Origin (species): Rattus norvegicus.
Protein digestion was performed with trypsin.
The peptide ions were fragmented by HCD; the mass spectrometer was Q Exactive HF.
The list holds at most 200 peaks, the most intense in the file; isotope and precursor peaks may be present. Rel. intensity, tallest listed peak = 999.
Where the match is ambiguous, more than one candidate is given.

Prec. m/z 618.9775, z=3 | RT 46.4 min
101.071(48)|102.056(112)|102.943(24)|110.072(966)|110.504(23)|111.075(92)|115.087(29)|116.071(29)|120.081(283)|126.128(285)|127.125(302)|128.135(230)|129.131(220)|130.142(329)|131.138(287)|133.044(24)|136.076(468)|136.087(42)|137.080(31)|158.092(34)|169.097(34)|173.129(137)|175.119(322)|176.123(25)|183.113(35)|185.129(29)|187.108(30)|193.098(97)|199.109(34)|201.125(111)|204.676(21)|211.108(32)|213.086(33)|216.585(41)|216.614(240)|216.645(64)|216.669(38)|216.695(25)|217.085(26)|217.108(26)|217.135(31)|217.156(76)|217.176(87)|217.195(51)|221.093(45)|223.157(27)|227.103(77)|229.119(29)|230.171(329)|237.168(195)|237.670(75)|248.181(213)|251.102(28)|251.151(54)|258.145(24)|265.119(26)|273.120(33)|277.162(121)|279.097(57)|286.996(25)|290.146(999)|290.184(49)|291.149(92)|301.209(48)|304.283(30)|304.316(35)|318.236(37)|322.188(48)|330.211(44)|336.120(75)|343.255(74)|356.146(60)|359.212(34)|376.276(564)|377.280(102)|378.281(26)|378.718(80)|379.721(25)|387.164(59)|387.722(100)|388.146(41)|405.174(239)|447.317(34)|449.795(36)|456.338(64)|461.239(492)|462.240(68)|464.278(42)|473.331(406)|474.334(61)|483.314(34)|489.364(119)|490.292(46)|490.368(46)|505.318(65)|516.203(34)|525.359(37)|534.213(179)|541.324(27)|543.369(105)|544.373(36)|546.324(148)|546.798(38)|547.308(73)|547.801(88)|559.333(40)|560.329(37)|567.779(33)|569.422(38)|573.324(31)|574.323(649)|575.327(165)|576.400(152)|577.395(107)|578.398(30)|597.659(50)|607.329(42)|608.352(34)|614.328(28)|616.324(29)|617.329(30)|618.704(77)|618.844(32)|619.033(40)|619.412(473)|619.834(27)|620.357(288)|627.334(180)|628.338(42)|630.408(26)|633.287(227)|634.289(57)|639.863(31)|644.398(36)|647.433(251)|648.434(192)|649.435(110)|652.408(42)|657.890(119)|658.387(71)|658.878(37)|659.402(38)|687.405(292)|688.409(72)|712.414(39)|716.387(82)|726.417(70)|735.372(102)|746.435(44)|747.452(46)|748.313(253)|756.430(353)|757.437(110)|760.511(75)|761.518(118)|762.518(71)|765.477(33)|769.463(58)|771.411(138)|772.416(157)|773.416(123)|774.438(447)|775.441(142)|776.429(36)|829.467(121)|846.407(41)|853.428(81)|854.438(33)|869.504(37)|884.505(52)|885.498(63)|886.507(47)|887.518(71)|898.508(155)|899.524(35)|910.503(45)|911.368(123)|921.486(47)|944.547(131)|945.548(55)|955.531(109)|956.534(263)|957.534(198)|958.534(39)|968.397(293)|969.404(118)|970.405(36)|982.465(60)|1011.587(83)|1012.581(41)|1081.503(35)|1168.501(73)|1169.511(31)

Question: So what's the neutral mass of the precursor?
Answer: 1853.911 Da, from (m/z − 1.00728) × 3.

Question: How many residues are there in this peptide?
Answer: It contains 14 residues.

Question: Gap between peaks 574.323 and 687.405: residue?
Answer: Taking the difference yields 113.082, in agreement with leucine or isoleucine (L/I), residue mass 113.084.

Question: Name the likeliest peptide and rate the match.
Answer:
1. [TMT6plex]-AC[Carbamidomethyl]LISLGYDVEN[Deamidated]DR, probability 99%

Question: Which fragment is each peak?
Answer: 175.119 = y1 | 290.146 = y2 | 405.174 = y3 | 534.213 = y4 | 633.287 = y5 | 748.313 = y6 | 911.368 = y7 | 968.397 = y8 | 1168.501 = y10 | 301.209 = b1 | 461.239 = b2 | 574.323 = b3 | 687.405 = b4 | 774.438 = b5 | 887.518 = b6 | 944.547 = b7 | 158.092 = y1-NH3 | 273.120 = y2-NH3 | 387.164 = y3-H2O | 388.146 = y3-NH3 | 516.203 = y4-H2O | 756.430 = b5-H2O | 869.504 = b6-H2O | 546.324 = a3 | 173.129 = internal-IS-CO | 183.113 = internal-IS-H2O | 193.098 = internal-GY-CO | 201.125 = internal-IS | 211.108 = internal-VE-H2O | 221.093 = internal-GY | 229.119 = internal-VE | 251.102 = internal-YD-CO | 258.145 = internal-SLG | 279.097 = internal-YD | 336.120 = internal-GYD | 102.056 = imm E | 133.044 = imm C(cam) | 136.076 = imm Y | 230.171 = whole tag | 126.128 = reporter ion | 127.125 = reporter ion | 128.135 = reporter ion | 129.131 = reporter ion | 130.142 = reporter ion | 131.138 = reporter ion | 137.080 = imm Y isotope | 176.123 = y1 isotope | 291.149 = y2 isotope | 462.240 = b2 isotope | 575.327 = b3 isotope | 634.289 = y5 isotope | 688.409 = b4 isotope | 757.437 = b5-H2O isotope | 775.441 = b5 isotope | 945.548 = b7 isotope | 969.404 = y8 isotope | 970.405 = y8 2nd isotope | 1169.511 = y10 isotope

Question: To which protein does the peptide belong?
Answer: Alpha-actinin-4 (Actn4, Q9QXQ0), residues 792 to 805 (other genes whose proteins hold it: 1).

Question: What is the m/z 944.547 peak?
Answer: The signal at m/z 944.547 is annotated b7: the first 7 residues (ACLISLG), charge 1+.